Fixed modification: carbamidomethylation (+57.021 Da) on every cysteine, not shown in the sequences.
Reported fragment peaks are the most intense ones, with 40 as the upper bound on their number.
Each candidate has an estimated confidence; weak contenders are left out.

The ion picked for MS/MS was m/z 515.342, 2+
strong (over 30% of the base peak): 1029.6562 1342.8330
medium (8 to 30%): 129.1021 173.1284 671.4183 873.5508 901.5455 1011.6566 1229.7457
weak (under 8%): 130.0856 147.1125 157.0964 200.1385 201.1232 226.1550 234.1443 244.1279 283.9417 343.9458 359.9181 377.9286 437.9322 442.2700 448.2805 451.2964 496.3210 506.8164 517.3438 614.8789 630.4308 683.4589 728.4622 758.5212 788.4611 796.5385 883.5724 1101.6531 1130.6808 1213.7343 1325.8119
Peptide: RLALKTLSK, probable
Modified residues: none | Elemental formula: C46H88N14O12 | Bond coverage: 4 of 8 | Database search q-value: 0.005 | Source protein: Pre-rRNA-processing protein TSR1 homolog (TSR1, Q2NL82) | Species: Homo sapiens | Residues the ladder does not order: R1-K5
Fragment matches: 129.10 (y_1-H2O) | 130.09 (y_1-NH3) | 147.11 (y_1) | 234.14 (y_2) | 448.28 (y_4) | 683.46 (b_6) | 796.54 (b_7) | 883.57 (b_8)

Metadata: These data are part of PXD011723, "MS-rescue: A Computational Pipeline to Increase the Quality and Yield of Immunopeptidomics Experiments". Sampled organism(s): Homo sapiens. Detergent lysis, W6/32 anti-HLA class I immunoprecipitation, acid elution, reversed-phase prefractionation pooled into two fractions (odd/even), nano-UPLC-MS/MS on Orbitrap Fusion Lumos, unspecific cleavage, label-free. Take into account that no protease digestion was applied to these peptides. The instrument in this experiment was Orbitrap Fusion Lumos.